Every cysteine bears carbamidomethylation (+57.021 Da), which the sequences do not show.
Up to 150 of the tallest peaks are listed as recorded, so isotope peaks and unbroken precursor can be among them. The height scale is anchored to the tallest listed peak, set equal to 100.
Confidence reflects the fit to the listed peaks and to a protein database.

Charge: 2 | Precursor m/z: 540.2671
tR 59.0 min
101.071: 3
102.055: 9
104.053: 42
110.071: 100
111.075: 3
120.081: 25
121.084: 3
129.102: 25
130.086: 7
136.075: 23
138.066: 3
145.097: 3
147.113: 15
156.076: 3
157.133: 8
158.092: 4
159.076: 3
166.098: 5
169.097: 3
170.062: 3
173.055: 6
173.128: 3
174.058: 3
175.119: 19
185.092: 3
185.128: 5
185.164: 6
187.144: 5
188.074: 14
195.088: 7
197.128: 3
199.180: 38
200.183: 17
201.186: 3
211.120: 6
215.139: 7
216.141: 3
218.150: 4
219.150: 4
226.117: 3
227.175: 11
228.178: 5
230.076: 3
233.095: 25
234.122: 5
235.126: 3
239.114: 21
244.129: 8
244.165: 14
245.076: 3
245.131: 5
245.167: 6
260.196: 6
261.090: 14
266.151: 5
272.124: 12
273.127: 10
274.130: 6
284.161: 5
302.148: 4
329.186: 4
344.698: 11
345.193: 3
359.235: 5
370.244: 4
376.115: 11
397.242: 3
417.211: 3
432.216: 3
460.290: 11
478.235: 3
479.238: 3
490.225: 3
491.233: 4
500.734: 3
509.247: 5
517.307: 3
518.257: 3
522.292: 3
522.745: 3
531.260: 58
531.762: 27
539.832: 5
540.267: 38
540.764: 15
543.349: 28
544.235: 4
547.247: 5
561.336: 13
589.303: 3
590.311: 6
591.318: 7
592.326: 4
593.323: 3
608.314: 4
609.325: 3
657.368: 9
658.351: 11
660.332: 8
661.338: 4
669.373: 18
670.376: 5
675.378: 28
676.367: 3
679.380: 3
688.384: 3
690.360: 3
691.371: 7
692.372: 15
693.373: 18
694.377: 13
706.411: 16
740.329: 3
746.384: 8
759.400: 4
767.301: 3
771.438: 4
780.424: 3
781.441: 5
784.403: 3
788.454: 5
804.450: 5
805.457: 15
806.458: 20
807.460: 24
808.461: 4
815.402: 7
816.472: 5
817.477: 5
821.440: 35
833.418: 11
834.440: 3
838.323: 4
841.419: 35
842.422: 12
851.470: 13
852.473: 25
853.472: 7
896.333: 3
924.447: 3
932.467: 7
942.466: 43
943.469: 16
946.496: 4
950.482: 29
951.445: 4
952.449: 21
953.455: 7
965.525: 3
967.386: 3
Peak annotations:
175.12 → y1 +R
669.37 → y5
784.40 → y6 +D
841.42 → y7 +G
942.47 → y8 +T
239.11 → b2 +HT
158.09 → y1-NH3
740.33 → b7-H2O
211.12 → a2
531.26 → parent-H2O^2
540.27 → parent^2
110.07 → H immonium
120.08 → F immonium
111.08 → H immonium 13C
121.08 → F immonium 13C
531.76 → parent-H2O^2 13C
540.76 → parent^2 13C
670.38 → y5 13C
842.42 → y7 13C
943.47 → y8 13C
Matches:
  HTGDFSLFR 99%
Modifications: none | Precursor error: +0.1 ppm | Cleavages seen: 5 of 8 | Order not fixed by the main ion series: F5-F8
Likely interfering peptide: MEDYPSVLK/2 at m/z 541.26, with y1 147.11, y2 260.20, b2 261.09, b3 376.12, y5 543.35, y6 706.41, y7 821.44, y8 950.48

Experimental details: Proteolysis was carried out with trypsin. Spectra from Orbitrap Exploris 480, fragmentation method HCD.